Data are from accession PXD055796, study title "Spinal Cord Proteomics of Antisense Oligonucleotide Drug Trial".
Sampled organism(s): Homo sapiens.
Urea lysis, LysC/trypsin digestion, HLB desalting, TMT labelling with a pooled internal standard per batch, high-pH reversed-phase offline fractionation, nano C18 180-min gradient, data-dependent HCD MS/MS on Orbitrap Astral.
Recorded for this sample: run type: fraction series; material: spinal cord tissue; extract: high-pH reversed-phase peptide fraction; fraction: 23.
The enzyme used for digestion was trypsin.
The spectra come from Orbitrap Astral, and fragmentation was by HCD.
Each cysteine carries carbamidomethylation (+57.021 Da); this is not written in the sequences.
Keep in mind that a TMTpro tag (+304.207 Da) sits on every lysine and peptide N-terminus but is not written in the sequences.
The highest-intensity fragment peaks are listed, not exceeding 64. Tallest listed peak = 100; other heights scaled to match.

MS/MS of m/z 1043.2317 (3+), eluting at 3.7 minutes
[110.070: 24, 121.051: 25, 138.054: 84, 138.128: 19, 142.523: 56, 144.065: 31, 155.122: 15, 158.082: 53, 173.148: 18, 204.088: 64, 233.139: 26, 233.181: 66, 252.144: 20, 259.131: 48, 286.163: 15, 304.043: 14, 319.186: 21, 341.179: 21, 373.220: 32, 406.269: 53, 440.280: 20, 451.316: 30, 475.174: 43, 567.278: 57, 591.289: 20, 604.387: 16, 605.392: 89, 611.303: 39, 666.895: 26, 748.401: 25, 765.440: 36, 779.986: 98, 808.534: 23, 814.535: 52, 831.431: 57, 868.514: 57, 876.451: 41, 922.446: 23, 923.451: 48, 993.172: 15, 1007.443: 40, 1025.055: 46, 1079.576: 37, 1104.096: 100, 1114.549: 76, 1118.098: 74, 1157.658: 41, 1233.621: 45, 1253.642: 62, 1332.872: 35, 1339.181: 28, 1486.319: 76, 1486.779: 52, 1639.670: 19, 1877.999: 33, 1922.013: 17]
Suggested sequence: YKKPECQSDWQCPGK
Match confidence: 99%
Alternative assignments: none found
Modified residues: only the fixed ones
Chemical formula: C114[13C]28H223N27[15N]8O38S2
Monoisotopic mass: 3126.6737 Da
Precursor mass error: -0.1 ppm
Explained intensity: 29%
Backbone bonds with an ion: 7 of 14
From protein: Antileukoproteinase (SLPI, P03973)
Observed mass: 3126.673 Da
Residues the ladder does not order: Y1-K2, P4-E5, C6-D9, Q11-C12, P13-G14
Ion assignments: 440.280 is a1; 451.316 is y1; 475.174 is int(WQC); 605.392 is y3; 748.401 is y4-NH3; 779.986 is b5^2; 876.451 is y5-NH3; 1025.055 is b9^2; 1114.549 is y13^2; 1118.098 is b10^2; 1253.642 is b12-NH3^2; 1332.872 is b3; 1339.181 is b14^2